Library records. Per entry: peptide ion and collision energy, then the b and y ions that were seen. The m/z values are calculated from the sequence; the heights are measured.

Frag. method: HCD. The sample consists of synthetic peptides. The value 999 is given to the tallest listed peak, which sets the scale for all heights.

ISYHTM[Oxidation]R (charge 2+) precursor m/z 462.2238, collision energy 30
405.682 <999> (y6++)
280.634 <818> (y4++)
560.261 <654> (y4+)
362.166 <628> (y5++)
423.202 <527> (y3+)
810.356 <486> (y6+)
175.119 <457> (y1+)
723.324 <363> (y5+)
201.123 <320> (b2+)
322.154 <100> (y2+)
501.246 <30> (b4+)

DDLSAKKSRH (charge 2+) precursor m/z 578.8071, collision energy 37
156.077 <999> (y1+)
813.469 <406> (y7+)
527.305 <240> (y4+)
407.238 <222> (y7++)
231.061 <203> (b2+)
521.294 <190> (y9++)
726.437 <186> (y6+)
463.780 <179> (y8++)
655.400 <171> (y5+)
399.210 <138> (y3+)
344.145 <128> (b3+)
501.272 <93> (b9++)

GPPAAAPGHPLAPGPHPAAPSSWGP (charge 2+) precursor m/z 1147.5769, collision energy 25
915.458 <999> (y19++)
756.379 <972> (b9+)
465.246 <803> (b6+)
1090.045 <758> (b24++)
1061.535 <698> (b23++)
1257.601 <608> (y13+)
630.288 <560> (y6+)
1538.775 <537> (y16+)
1037.553 <509> (b12+)
869.415 <491> (y9+)
1425.739 <457> (b16+)
394.208 <329> (b5+)
1829.908 <306> (y19+)
968.495 <291> (b22++)
832.936 <282> (b19++)
1070.540 <271> (y23++)
1664.866 <268> (b19+)
950.976 <243> (y20++)
701.325 <189> (y7+)
986.495 <175> (y21++)
966.516 <174> (b11+)

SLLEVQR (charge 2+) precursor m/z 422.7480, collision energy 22
644.373 <999> (y5+)
201.123 <477> (b2+)
531.289 <449> (y4+)
322.690 <231> (y5++)
402.246 <206> (y3+)
314.207 <82> (b3+)
303.178 <53> (y2+)
443.250 <31> (b4+)
379.232 <30> (y6++)
175.119 <29> (y1+)
757.457 <6> (y6+)
542.318 <6> (b5+)
670.377 <2> (b6+)
266.148 <1> (y4++)

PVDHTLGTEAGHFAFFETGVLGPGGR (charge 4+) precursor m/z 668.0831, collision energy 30
443.236 <999> (y5+)
556.320 <522> (y6+)
386.215 <370> (y4+)
790.878 <266> (b15++)
1007.968 <250> (b19++)
864.412 <184> (b16++)
928.934 <144> (b17++)
717.344 <139> (b14++)
193.611 <131> (y4++)
712.410 <116> (y8+)
1057.503 <90> (b20++)
608.291 <86> (b12++)
278.664 <62> (y6++)
655.389 <61> (y7+)
197.128 <56> (b2+)
813.458 <53> (y9+)
175.119 <53> (y1+)
663.346 <44> (b6+)
681.826 <44> (b13++)
821.415 <43> (b8+)
289.162 <37> (y3+)
654.341 <33> (y13++)
653.307 <30> (b18+++)
979.458 <30> (b18++)
312.155 <29> (b3+)
550.262 <29> (b5+)
222.122 <29> (y5++)
619.625 <28> (b17+++)
449.214 <25> (b4+)
1215.575 <19> (b12+)
511.251 <17> (b10++)
707.357 <16> (y21+++)
407.233 <14> (y9++)
328.198 <13> (y7++)
478.565 <12> (b14+++)